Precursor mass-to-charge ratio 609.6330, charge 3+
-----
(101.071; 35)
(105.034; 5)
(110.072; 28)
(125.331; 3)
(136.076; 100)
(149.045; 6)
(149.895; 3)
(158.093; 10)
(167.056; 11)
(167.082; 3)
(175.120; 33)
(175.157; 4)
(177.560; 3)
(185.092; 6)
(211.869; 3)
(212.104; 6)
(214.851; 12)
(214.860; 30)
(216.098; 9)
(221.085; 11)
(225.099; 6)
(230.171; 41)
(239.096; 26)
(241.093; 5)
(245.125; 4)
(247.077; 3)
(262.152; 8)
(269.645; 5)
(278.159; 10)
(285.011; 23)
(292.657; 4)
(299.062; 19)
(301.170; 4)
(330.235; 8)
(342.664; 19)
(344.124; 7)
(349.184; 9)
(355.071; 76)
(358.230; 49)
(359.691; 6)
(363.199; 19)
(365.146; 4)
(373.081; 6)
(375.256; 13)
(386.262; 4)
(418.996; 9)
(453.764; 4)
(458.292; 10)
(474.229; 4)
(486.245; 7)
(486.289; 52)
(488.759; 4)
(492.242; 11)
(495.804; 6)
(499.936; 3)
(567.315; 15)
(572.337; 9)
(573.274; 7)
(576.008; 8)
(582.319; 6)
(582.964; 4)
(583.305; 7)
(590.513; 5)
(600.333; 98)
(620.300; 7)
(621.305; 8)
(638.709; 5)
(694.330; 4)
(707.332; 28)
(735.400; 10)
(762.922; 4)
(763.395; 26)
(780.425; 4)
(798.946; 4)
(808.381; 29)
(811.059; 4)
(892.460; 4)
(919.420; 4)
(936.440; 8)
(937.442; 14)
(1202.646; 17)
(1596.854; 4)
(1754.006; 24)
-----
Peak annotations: immonium Q at 101.071 | immonium Y at 136.076 | y1-NH3 at 158.093 | y1 at 175.120 | SQ internal at 216.098 | whole tag at 230.171 | y2-NH3 at 245.125 | y2 at 262.152 | a1 at 330.235 | b1 at 358.230 | y3 at 363.199 | a2 at 458.292 | y4-H2O at 474.229 | b2 at 486.289 | y4 at 492.242 | a3 at 572.337 | b3-H2O at 582.319 | b3-NH3 at 583.305 | b3 at 600.333 | y5 at 620.300 | y6 at 707.332 | a4 at 735.400 | b4 at 763.395 | y7 at 808.381 | y8-NH3 at 919.420 | y8 at 936.440
Plausible peptides: {"[+229.1629]-QQNYQQTSQETSR": "99%"}
PTMs: a TMT 6/10/11-plex tag on the N-terminus
Molecular formula: C71[13C]4H120N23[15N]O29
Calculated monoisotopic mass: 1825.8758 Da
Intensity explained: 53%
Bonds covered: 12 of 12
From protein: Retinoic acid-induced protein 1 (RAI1, Q7Z5J4)
Taxon: Homo sapiens
Precursor neutral mass: 1825.877 Da
Residues the ladder does not order: none

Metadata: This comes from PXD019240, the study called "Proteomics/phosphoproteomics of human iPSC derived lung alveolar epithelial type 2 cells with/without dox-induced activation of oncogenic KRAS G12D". The sample derives from Homo sapiens. Sample details: strain: iPSC line with NKX2-1 GFP and SFTPC tdTomato reporters; material: iPSC-derived alveolar epithelial type 2 cells; genotype: doxycycline-inducible KRAS G12D in AAVS1; extract: whole proteome; tmt mix: doxycycline vs vehicle. The protease used was trypsin. MS/MS acquired on Q Exactive HF-X. The peak lists were processed by MaxQuant, which moves fragments of known charge to their 1+ m/z.